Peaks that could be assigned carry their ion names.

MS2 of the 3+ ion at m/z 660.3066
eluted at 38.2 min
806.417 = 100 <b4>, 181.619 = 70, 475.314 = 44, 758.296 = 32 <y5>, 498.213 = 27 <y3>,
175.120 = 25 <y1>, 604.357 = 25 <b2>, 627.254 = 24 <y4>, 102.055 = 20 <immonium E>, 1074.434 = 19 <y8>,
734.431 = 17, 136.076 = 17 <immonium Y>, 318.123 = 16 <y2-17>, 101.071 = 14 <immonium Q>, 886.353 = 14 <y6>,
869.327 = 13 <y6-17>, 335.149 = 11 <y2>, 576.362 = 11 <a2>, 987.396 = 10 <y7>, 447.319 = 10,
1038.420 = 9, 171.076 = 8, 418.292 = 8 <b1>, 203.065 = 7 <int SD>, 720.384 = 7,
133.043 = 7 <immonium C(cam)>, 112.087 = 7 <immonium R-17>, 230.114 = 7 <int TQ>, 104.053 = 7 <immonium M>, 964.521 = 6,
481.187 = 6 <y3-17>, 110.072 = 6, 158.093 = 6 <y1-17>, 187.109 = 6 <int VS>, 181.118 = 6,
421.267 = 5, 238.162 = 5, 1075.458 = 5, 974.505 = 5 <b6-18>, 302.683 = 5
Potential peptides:
  (itraq8)-LE(cam)SDVSTQMEYC(cam)R | 65%
Observed mass: 1977.898 Da

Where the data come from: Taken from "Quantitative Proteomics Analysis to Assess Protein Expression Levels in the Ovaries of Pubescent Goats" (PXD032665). Organism of origin: Capra hircus. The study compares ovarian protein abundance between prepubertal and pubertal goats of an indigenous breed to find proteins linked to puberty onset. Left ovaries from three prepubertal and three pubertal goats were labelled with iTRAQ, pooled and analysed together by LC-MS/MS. Protease used: trypsin. Acquired on Q Exactive HF.